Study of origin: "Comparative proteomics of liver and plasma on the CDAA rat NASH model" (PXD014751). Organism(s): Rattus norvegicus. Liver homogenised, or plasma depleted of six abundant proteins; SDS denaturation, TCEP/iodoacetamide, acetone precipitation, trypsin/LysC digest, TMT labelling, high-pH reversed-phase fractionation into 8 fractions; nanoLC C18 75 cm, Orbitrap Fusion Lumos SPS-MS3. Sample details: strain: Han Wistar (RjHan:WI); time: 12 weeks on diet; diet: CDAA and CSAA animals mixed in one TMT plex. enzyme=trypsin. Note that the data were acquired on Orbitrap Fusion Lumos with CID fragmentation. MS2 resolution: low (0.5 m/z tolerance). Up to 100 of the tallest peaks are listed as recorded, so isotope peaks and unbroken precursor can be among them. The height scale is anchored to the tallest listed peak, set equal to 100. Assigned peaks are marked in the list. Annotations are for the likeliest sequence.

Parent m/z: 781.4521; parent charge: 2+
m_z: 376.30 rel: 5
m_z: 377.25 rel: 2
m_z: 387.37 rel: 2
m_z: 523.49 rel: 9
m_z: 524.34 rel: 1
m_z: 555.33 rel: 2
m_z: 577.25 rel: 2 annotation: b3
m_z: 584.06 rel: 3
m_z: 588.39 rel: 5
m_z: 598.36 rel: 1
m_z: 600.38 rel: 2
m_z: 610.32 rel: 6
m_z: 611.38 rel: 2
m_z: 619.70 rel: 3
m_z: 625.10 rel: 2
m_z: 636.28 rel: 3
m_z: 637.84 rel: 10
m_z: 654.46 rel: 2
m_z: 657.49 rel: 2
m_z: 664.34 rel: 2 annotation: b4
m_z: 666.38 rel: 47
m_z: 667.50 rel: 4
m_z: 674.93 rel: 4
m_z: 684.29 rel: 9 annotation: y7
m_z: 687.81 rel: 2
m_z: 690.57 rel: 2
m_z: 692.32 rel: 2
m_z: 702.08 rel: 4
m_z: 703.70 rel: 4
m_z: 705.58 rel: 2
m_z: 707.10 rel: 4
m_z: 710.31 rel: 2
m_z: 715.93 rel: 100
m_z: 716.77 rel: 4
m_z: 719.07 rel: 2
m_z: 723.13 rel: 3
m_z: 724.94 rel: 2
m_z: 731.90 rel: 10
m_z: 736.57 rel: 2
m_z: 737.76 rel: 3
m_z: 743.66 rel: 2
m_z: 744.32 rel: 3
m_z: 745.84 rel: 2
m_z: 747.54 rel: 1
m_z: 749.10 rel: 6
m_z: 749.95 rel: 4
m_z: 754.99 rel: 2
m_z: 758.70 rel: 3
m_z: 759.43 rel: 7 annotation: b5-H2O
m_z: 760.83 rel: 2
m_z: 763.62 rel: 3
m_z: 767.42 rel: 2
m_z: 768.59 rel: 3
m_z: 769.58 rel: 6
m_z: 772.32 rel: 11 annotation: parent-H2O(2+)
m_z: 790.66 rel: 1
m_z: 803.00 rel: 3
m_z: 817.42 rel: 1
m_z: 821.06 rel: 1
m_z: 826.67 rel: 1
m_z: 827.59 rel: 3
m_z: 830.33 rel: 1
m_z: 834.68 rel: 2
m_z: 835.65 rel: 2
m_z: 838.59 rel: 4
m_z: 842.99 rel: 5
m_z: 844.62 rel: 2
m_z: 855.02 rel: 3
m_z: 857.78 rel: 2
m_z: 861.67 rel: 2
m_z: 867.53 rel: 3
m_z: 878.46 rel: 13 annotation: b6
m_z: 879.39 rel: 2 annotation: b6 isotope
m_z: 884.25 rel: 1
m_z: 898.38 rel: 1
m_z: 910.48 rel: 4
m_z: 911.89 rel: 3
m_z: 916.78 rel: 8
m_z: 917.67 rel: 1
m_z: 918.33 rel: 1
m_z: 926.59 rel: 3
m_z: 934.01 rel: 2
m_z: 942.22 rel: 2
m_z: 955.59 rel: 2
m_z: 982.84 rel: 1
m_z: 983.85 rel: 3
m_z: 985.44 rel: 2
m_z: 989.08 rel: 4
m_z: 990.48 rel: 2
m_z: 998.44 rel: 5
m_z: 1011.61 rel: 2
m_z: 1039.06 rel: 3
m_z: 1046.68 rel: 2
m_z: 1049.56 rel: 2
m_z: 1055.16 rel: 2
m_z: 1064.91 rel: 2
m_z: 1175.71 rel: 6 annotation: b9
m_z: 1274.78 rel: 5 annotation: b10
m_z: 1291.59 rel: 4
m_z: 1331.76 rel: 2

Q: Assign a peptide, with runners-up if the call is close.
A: (tmt)-TFVSITPAEVGVL
ID confidence: 99%
Lower-ranked matches: none

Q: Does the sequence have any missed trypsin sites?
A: Zero.